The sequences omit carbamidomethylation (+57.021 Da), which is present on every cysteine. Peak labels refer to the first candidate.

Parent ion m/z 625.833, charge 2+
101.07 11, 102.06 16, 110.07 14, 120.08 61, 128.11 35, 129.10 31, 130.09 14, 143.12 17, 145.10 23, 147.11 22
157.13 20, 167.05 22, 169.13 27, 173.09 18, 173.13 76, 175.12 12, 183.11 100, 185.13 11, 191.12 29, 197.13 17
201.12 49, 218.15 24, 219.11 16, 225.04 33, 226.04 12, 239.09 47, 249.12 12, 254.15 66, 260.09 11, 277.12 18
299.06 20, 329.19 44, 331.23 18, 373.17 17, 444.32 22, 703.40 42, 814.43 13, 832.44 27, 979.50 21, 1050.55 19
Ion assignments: 147.11 -> y1 +K | 218.15 -> y2 +A | 331.23 -> y3 +L | 444.32 -> y4 +L | 703.40 -> y7 +SGD | 832.44 -> y8 +E | 979.50 -> y9 +F | 1050.55 -> y10 +A | 201.12 -> b2 +VT | 129.10 -> y1-H2O | 130.09 -> y1-NH3 | 814.43 -> y8-H2O | 183.11 -> b2-H2O | 254.15 -> b3-H2O | 173.13 -> a2 | 145.10 -> int TA-CO | 157.13 -> int LA-CO | 173.09 -> int TA | 185.13 -> int LA | 191.12 -> int AF-CO | 219.11 -> int AF | 249.12 -> int FE-CO | 260.09 -> int SGD | 277.12 -> int FE | 373.17 -> int SGDL | 102.06 -> Imm-E | 120.08 -> Imm-F
Hits:
#1 VTAFESGDLLAK (very high)
Bonds covered: 8 of 11; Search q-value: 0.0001; Protein match: Acetoacetate metabolism regulatory protein AtoC (atoC, A0A0K2GF92); Species: Nitrospira moscoviensis

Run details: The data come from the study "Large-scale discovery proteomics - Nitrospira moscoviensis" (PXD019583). The sample was obtained from Nitrospira moscoviensis. Sample conditions: run type: fraction series; strain: M-1; genome: NZ_CP011801.1; material: cells; medium: NOB mineral salts medium with nitrite; setting: membrane bioreactor, steady state; extract: soluble protein fraction, high pH reversed-phase fractionated; fraction: high pH fraction 4. Protein cleavage by trypsin. Acquisition was done on Q Exactive.